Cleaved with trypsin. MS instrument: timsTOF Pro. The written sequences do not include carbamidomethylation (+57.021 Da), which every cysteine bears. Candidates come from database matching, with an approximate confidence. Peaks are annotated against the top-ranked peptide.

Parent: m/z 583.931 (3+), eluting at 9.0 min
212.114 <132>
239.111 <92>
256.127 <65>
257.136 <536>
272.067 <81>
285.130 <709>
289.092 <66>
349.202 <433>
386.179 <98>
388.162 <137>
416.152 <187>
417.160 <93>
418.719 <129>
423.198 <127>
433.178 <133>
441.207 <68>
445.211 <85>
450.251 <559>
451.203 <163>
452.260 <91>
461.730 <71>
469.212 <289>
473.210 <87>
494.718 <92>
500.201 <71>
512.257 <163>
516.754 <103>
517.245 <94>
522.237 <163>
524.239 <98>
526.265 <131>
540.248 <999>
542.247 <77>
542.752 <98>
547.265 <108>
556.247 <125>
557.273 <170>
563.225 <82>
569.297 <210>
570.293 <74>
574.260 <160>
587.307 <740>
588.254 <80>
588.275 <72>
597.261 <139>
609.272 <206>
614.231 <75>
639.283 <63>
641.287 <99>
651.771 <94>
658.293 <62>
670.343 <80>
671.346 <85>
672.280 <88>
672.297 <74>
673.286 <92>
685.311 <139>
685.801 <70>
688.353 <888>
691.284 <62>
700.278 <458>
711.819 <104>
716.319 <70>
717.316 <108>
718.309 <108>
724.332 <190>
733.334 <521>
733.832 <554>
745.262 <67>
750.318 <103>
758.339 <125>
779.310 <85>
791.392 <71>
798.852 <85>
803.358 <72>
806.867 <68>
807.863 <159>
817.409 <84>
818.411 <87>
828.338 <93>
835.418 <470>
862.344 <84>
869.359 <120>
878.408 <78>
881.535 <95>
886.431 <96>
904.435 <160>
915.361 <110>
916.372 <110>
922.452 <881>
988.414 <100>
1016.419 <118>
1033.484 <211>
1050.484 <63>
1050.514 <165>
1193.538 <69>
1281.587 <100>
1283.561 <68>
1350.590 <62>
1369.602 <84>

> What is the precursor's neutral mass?
Computed: 1748.771 Da. Method: (m/z − 1.00728) × 3.

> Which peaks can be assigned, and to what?
ion	m/z
internal TH	239.111
internal PSA	256.127
a2+	257.136
b2+	285.130
internal CQ	289.092
y3+	349.202
internal FTH	386.179
internal PSAC	416.152
internal THTT	441.207
y4+	450.251
b4-H2O+	451.203
y8++	461.730
b4+	469.212
internal SFTH	473.210
a5+	512.257
y9-H2O++	516.754
y9-NH3++	517.245
b5-H2O+	522.237
b5+	540.248
y5-H2O+	569.297
y5+	587.307
y10-NH3++	597.261
y11++	641.287
y6-H2O+	670.343
a6+	672.280
y6+	688.353
b6+	700.278
y13-H2O++	724.332
y13++	733.334
y13++ M+1	733.832
y14++	806.867
y7-H2O+	817.409
y7-H2O+ M+1	818.411
b7+	828.338
y7+	835.418
y8-H2O+	904.435
b8+	915.361
b8+ M+1	916.372
y8+	922.452
y9-NH3+	1033.484
y9+	1050.514
y11+	1281.587
y12-H2O+	1350.590

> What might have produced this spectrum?
HFPSACQSFTHTTTK (prob. 99%)

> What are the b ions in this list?
b2, b4, b5, b6, b7 and b8.

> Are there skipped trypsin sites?
Zero missed sites.

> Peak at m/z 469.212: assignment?
That's b4+ at m/z 469.212, in other words the first 4 residues (HFPS), charge 1+.

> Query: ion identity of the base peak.
Identity of m/z 540.248: b5+ - the first 5 residues (HFPSA), charge 1+.